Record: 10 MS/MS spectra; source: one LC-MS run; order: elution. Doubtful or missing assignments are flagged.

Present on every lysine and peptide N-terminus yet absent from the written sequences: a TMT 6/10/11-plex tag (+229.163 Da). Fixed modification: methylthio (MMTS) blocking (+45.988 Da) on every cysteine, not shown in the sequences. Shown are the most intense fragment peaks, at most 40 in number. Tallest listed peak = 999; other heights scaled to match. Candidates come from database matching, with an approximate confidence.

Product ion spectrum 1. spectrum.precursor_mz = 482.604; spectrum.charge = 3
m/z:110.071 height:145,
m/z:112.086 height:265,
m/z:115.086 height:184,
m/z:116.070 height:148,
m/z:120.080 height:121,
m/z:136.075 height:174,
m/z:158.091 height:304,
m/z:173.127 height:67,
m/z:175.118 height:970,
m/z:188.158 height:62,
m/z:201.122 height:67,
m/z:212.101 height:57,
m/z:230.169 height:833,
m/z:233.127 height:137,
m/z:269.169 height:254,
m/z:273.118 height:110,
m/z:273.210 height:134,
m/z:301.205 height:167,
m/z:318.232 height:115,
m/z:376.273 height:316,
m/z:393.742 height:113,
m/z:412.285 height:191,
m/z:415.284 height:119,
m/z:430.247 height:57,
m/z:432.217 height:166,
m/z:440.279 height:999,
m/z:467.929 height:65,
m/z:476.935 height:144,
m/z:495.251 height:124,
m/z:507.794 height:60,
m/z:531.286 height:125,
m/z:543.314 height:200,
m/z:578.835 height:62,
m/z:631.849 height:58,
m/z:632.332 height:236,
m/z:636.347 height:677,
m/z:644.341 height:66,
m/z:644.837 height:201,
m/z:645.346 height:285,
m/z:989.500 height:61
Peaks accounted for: y1 175.118, y4 432.217, y5 531.286, y6 632.332, y9 989.500, y9^2 495.251, b1 301.205, b7^2 507.794, b8^2 543.314, b9^2 578.835, b10^2 636.347, y1-NH3 158.091, y2-NH3 273.118, b2-NH3 440.279, b3-NH3^2 269.169, a1 273.210, int. TV-CO 173.127, int. TV 201.122, imm(R-NH3) 112.086, imm(Y) 136.075, cleaved tag 230.169
Proposed peptide: ARPPYTVAADR (high, 99%)
Calculated monoisotopic mass: 1444.7990 Da

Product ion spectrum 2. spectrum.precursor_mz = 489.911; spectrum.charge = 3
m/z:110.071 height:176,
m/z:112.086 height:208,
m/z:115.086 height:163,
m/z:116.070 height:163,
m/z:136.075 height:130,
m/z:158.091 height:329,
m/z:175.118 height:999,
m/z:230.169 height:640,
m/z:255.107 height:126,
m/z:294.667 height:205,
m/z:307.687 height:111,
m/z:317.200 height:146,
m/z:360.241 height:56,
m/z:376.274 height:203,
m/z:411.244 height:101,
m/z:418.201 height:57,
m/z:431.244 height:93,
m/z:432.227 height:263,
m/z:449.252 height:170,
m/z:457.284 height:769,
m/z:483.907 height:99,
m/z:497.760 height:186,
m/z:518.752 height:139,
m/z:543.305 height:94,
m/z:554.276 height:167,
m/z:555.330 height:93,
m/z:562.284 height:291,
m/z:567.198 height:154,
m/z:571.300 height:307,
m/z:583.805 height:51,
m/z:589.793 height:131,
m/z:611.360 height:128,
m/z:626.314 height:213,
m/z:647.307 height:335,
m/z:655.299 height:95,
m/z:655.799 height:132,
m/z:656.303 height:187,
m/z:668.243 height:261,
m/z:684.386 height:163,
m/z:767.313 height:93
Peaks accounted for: y1 175.118, y4 418.201, y5 567.198, y6 668.243, y7 767.313, y9^2 518.752, b1 317.200, b2 432.227, b3^2 294.667, b8^2 554.276, b9^2 589.793, b10^2 647.307, y1-NH3 158.091, b3-NH3 571.300, b4-NH3 684.386, precursor-H2O^3 483.907, imm(R-NH3) 112.086, cleaved tag 230.169
Proposed peptide: SDRIVTCGADR (high, 99%)
Calculated monoisotopic mass: 1466.7173 Da

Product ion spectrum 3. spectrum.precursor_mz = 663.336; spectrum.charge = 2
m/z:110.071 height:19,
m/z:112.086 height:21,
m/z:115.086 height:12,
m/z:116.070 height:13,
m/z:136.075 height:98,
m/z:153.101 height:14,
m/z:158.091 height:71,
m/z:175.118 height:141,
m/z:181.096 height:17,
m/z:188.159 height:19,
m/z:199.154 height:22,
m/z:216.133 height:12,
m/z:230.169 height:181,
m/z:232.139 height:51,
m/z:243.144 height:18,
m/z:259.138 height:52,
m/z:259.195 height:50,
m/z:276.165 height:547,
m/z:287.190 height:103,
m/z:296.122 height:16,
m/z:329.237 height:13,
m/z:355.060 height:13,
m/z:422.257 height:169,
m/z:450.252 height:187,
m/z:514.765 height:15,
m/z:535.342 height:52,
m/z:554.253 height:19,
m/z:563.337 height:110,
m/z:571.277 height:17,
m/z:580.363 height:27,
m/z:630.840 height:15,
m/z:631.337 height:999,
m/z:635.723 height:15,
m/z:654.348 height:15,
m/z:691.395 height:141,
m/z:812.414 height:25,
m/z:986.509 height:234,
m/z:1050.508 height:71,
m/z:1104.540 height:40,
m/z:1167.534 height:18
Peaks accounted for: y1 175.118, y2 276.165, b1 287.190, b2 450.252, b3 563.337, b4 691.395, b7 1050.508, y1-NH3 158.091, y2-NH3 259.138, y5-CH4SO 571.277, b7-CH4SO 986.509, a1 259.195, a2 422.257, a3 535.342, precursor-CH4SO^2 631.337, imm(R-NH3) 112.086, imm(Y) 136.075, cleaved tag 230.169
Proposed peptide: GYLQPM(+15.99)DTR (high, 99%)
Calculated monoisotopic mass: 1324.6648 Da

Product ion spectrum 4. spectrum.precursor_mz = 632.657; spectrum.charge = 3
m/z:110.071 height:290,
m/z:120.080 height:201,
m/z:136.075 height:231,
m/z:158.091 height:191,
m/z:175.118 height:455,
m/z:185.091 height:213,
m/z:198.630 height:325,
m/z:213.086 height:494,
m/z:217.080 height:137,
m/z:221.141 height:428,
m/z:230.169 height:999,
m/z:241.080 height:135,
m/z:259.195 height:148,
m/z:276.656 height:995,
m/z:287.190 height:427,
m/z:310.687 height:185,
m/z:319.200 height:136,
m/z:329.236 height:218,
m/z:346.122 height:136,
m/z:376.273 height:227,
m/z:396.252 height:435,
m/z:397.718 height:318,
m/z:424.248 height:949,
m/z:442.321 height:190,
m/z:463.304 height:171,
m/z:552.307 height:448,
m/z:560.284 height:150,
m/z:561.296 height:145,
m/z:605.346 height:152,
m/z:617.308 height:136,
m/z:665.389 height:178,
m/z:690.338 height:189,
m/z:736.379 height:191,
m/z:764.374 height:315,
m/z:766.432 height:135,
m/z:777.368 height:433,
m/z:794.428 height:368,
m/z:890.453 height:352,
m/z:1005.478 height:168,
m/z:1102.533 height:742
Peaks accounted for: y1 175.118, y5 561.296, y6 690.338, y7 777.368, y8 890.453, y9 1005.478, y10 1102.533, b1 287.190, b2 424.248, b3 552.307, b3^2 276.656, b4 665.389, b5 794.428, b5^2 397.718, y1-NH3 158.091, a1 259.195, a2 396.252, a5 766.432, int. PD-CO 185.091, int. PD 213.086, int. SE 217.080, int. SEE 346.122, imm(H) 110.071, cleaved tag 230.169
Proposed peptide: GHQLEPDLSEEVSAR (high, 99%)
Calculated monoisotopic mass: 1894.9588 Da

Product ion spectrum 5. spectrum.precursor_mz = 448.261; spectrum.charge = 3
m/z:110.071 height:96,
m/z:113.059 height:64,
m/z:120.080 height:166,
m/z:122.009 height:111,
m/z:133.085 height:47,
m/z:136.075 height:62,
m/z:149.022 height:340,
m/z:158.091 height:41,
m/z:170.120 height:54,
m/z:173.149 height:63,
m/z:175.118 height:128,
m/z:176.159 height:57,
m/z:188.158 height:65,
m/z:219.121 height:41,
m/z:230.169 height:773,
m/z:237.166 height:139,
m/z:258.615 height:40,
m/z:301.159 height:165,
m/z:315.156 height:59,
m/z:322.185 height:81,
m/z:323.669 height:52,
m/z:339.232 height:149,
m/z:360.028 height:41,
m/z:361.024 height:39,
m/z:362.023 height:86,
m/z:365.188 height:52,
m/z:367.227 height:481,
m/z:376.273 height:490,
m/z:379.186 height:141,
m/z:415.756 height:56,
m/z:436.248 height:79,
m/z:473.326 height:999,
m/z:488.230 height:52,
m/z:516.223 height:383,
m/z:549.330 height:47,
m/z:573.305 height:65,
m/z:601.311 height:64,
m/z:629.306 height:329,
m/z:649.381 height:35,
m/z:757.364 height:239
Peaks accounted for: y1 376.273, y2 473.326, y2^2 237.166, b1 367.227, b2 516.223, b2^2 258.615, b3 629.306, b3^2 315.156, b4 757.364, b4^2 379.186, a1 339.232, a2 488.230, a3 601.311, imm(H) 110.071, cleaved tag 230.169
Proposed peptide: HCIQIPK (high, 99%)
Calculated monoisotopic mass: 1341.7667 Da

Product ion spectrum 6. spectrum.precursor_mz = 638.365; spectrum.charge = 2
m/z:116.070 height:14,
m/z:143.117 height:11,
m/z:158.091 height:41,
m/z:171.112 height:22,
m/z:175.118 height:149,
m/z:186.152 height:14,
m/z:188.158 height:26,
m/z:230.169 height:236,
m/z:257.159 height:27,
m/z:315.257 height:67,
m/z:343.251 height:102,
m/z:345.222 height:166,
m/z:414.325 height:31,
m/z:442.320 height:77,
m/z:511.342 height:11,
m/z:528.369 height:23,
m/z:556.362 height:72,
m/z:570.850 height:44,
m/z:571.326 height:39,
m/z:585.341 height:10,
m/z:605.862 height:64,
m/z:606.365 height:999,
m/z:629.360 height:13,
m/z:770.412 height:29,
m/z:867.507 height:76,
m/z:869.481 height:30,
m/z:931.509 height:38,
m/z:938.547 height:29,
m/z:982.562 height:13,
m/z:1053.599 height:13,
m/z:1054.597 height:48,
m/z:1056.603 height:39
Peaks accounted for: y1 175.118, y3 345.222, b1 343.251, b2 442.320, b3 556.362, b6 931.509, y1-NH3 158.091, y2-NH3 257.159, y7-CH4SO 770.412, y8-CH4SO 869.481, b6-CH4SO 867.507, b7-CH4SO 938.547, a1 315.257, a2 414.325, a3 528.369, precursor-CH4SO^2 606.365, precursor-H2O^2 629.360, cleaved tag 230.169
Proposed peptide: LVNM(+15.99)LDAVR (high, 99%)
Calculated monoisotopic mass: 1274.7219 Da

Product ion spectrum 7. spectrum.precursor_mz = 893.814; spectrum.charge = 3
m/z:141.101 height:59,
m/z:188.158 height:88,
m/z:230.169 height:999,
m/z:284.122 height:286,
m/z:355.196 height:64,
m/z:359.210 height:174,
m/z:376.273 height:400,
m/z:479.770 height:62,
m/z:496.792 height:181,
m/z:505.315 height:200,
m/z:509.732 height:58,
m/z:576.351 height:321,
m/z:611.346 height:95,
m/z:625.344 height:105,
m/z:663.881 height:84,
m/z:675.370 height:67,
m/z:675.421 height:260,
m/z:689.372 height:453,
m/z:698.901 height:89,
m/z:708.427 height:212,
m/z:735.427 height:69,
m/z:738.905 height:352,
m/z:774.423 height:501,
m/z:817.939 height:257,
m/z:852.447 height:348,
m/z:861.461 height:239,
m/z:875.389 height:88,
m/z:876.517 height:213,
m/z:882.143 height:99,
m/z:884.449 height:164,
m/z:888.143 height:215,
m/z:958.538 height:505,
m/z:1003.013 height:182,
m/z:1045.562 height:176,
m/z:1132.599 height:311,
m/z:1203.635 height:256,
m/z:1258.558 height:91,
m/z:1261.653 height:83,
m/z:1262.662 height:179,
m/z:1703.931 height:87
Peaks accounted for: y1 376.273, y2 505.315, y3 576.351, y4 675.421, y7 958.538, y7^2 479.770, y8 1045.562, y9 1132.599, y10 1203.635, b1 359.210, b4^2 496.792, b7^2 625.344, b8^2 689.372, b9^2 738.905, b10^2 774.423, b11^2 817.939, b12^2 861.461, b15^2 1003.013, b12-H2O^2 852.447, precursor-NH3^3 888.143, int. PAD 284.122, cleaved tag 230.169
Proposed peptide: EFKEAGEQVASSPADVAEK (high, 99%)
Calculated monoisotopic mass: 2678.4372 Da

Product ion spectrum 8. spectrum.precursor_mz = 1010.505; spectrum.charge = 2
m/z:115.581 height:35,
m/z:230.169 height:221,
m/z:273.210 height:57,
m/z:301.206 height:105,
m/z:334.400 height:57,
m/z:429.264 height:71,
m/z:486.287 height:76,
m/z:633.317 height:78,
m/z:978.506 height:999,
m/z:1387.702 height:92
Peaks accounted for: y14 1387.702, b1 301.206, b2 429.264, b3 486.287, b4 633.317, a1 273.210, precursor-CH4SO^2 978.506, cleaved tag 230.169
Proposed peptide: AQGM(+15.99)PEGGGALAEGFQVR (low, 60%) / none of these (low, 40%)

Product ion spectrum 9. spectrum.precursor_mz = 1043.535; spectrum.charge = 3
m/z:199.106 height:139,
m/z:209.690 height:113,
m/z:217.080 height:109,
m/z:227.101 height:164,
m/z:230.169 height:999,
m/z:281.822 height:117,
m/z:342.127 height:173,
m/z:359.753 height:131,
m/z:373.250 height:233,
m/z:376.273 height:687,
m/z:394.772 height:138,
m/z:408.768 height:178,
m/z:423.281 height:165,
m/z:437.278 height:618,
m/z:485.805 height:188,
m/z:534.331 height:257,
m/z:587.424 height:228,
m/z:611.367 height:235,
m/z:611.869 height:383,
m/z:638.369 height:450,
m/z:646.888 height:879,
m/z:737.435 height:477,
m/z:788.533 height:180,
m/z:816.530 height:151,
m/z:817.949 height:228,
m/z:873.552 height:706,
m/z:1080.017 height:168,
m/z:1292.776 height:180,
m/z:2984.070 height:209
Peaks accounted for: y1 376.273, y3 638.369, y4 737.435, b1 587.424, b3^2 373.250, b4 816.530, b4^2 408.768, b5 873.552, b5^2 437.278, b6^2 485.805, b7^2 534.331, b9^2 611.367, b10 1292.776, b10^2 646.888, a4 788.533, int. PE-CO 199.106, int. PE 227.101, int. PED 342.127, cleaved tag 230.169
Proposed peptide: KASAGPPPGAPEDAGADEEWVFDK (fairly high, 90%)
Calculated monoisotopic mass: 3127.6071 Da

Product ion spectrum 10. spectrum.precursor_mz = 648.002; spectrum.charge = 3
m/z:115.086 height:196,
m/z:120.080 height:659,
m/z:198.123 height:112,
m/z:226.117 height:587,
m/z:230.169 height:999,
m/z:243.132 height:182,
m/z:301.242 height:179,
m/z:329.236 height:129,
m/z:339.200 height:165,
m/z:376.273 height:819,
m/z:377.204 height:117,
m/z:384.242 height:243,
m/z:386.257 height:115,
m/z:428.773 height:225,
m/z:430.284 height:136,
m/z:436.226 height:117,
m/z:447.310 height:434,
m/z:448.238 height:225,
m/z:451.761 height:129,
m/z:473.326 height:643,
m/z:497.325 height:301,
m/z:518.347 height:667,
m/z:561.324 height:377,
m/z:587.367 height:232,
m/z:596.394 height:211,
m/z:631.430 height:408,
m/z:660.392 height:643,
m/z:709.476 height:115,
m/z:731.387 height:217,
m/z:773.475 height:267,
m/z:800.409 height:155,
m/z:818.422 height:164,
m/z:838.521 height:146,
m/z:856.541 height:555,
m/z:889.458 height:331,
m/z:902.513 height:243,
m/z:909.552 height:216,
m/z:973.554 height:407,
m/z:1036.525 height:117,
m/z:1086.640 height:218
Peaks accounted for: y1 376.273, y2 473.326, y3 587.367, b1 329.236, b2 430.284, b4 731.387, b5 818.422, b6 889.458, b7 1036.525, b5-H2O 800.409, a1 301.242, imm(F) 120.080, cleaved tag 230.169
Proposed peptide: VTWDSAFCAVNPK (high, 99%)
Calculated monoisotopic mass: 1940.9894 Da

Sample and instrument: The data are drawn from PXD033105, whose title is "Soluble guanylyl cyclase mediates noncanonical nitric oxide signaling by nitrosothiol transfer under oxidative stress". Species in the dataset: Mus musculus and Rattus norvegicus. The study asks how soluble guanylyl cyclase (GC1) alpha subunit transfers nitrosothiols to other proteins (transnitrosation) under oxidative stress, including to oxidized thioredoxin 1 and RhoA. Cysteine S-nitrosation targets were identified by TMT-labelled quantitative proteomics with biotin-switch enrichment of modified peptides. The digestion used trypsin. The spectra were recorded on Q Exactive HF.